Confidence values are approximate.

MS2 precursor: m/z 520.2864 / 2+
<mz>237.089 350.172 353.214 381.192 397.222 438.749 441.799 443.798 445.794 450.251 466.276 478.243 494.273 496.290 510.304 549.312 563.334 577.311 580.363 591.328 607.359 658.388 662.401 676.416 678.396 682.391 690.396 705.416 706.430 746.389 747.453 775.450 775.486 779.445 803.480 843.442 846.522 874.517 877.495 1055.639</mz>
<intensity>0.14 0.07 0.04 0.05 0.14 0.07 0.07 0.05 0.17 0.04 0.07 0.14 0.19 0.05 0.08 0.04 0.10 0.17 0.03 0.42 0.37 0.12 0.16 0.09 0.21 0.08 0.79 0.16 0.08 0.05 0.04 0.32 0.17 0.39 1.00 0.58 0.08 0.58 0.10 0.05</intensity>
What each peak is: 237.09: y2 | 350.17: y3 | 746.39: y6 | 843.44: y7 | 577.31: b5 | 690.40: b6 | 803.48: b7 | 874.52: b8 | 682.39: y6-CH4SO | 779.45: y7-CH4SO | 662.40: a6 | 775.49: a7 | 846.52: a8 | 381.19: PPW internal | 397.22: PWL internal | 478.24: PPPW internal | 494.27: PPWL internal | 510.30: PWLI internal | 591.33: PPPWL internal | 607.36: PPWLI internal | 678.40: PPWLIA internal
ID: VPPPWLIAM(+15.99)
Assignment confidence: 99%
Formula: C51H78N10O11S
Theoretical neutral mass: 1038.5572 Da
Intensity explained: 78%
Bond coverage: 6 of 8
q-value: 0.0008
From protein: Splicing factor 3B subunit 2 (Sf3b2, Q3UJB0)
Location: 611-619
Protein's organism: Mus musculus
Observed mass: 1038.558 Da
Specificity: one end was not made by the enzyme
Residues the ladder does not order: V1-P2, P4-W5

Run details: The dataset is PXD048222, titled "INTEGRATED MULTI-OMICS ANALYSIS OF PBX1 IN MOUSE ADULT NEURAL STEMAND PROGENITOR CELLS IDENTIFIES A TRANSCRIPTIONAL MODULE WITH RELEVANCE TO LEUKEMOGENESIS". Sample: Mus musculus. Protein cleavage by trypsin. The instrument was timsTOF Pro 2. Charge deconvolution was applied to those fragments whose charge was readable.